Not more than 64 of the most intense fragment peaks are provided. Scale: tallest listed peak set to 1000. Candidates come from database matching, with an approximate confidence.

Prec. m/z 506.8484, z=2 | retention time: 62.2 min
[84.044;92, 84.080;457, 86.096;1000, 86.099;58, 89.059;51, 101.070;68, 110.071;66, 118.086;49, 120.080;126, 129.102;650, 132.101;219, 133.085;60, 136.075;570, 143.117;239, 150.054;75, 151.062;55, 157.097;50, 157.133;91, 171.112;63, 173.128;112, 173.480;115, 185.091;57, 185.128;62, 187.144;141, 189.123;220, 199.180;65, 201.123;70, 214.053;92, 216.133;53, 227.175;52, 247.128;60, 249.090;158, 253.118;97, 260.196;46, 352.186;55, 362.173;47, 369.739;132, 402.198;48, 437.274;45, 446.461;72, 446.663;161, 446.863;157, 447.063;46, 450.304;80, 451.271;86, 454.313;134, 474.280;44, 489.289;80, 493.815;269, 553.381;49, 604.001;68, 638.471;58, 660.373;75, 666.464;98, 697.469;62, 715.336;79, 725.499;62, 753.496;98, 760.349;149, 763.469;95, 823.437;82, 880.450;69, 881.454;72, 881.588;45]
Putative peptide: ALIRVISKL
Certainty: low, 60%
Alternative assignments: LARVILSKI [low, 40%]
The fragments do not clearly separate these candidates.
Precursor neutral mass: 1011.682 Da
What each peak is under the best match:
| m/z | ion |
|---|---|
| 84.080 | K-NH3 immonium |
| 86.096 | L/I immonium |
| 132.101 | y(1)+ |
| 157.133 | a(2)+ |
| 185.128 | b(2)+ |
| 260.196 | y(2)+ |
| 454.313 | b(4)+ |
| 553.381 | b(5)+ |
| 638.471 | a(6)+ |
| 666.464 | b(6)+ |
| 697.469 | y(6)-H2O+ |
| 725.499 | a(7)+ |
| 753.496 | b(7)+ |
| 881.588 | b(8)+ |
Further peaks fit a co-eluting peptide: TM(+15.99)IKGLYGI/2 at m/z 506.28, with y(2)+ 189.123, b(2)+ 249.090, y(3)+ 352.186, b(3)+ 362.173, b(6)+ 660.373, y(7)+ 763.469, b(7)+ 823.437

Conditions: Organism(s): Homo sapiens. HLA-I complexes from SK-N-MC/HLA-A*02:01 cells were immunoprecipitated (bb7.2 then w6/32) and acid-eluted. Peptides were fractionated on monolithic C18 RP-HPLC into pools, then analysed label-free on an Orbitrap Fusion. Experimental condition: run type: fraction series; strain: SK-N-MC expressing HLA-A*02:01; material: cells; health: Ewing sarcoma; treatment: interferon gamma; dose: 100 IU/mL; time: 24 h; extract: HLA class I peptides (bb7.2 immunoprecipitation); fraction: 5. Digestion enzyme: none used. Precursors were fragmented using HCD; instrument: Orbitrap Fusion.